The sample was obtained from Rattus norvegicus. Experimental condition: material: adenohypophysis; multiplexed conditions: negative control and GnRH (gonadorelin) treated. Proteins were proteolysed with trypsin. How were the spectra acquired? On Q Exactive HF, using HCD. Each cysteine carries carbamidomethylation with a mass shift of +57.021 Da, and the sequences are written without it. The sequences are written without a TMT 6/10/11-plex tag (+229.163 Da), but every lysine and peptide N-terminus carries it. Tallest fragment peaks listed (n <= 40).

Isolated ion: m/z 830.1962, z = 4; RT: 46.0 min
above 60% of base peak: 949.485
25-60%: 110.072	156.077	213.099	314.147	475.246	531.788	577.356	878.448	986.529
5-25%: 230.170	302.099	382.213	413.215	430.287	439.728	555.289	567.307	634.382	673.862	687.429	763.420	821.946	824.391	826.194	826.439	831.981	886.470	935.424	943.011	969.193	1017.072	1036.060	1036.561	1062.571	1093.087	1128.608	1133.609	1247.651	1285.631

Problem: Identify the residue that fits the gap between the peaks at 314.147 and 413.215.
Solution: The peaks are 99.068 apart, matching valine (V) with residue mass 99.068.

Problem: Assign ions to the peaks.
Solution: 156.077 (y1), 213.099 (y2), 314.147 (y3), 413.215 (y4), 555.289 (y6), 824.391 (y9), 1285.631 (y13), 821.946 (y14++), 886.470 (y15++), 943.011 (y16++), 986.529 (y17++), 1036.060 (y18++), 1093.087 (y19++), 1128.608 (y20++), 430.287 (b2), 577.356 (b3), 634.382 (b4), 763.420 (b5), 878.448 (b6), 949.485 (b7), 1062.571 (b8), 1133.609 (b9), 1247.651 (b10), 1017.072 (b15++), 969.193 (b24+++), 935.424 (y10-NH3), 302.099 (internal-GED), 687.429 (internal-SIEK), 110.072 (Imm-H), 230.170 (intact tag), 1036.561 (y18++ isotope)

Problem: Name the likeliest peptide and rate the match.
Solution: SIFGEDALANVSIEKPVHQGPDAAVTGH
Est. probability: 99%

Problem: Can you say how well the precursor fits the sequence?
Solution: The m/z should be 830.1937 in theory, so the error is +3.0 ppm.

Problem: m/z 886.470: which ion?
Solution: At m/z 886.470: y15++, corresponding to the last 15 residues (EKPVHQGPDAAVTGH), charge 2+.